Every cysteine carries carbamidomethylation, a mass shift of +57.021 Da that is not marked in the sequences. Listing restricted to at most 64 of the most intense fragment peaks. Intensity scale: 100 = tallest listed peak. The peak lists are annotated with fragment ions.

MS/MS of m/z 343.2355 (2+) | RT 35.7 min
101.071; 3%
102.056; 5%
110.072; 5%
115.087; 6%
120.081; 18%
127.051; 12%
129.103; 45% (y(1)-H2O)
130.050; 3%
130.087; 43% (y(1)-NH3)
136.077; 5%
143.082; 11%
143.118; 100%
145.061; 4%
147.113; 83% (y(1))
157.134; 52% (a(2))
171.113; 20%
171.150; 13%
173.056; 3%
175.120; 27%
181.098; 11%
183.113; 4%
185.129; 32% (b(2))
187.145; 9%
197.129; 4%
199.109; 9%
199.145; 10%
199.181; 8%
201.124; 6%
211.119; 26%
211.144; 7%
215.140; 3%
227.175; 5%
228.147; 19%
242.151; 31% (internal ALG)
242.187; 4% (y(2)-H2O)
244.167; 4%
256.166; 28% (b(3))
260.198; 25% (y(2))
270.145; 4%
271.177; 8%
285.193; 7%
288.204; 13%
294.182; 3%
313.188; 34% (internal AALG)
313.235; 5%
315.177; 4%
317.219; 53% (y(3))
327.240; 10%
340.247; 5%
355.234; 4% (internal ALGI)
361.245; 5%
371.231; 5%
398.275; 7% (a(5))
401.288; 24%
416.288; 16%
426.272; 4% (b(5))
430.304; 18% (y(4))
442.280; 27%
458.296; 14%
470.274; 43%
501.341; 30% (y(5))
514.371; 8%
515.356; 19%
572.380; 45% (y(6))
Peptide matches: {"LAALGIK": "possible, 50%", "IAALGIK": "possible, 50%"}
I/L variants: identical fragment masses.

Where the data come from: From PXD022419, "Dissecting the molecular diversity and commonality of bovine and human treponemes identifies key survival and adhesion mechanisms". Sample conditions: organism: Treponema sp. T19; material: cell pellet. Proteins were digested with trypsin. The instrument was Q Exactive.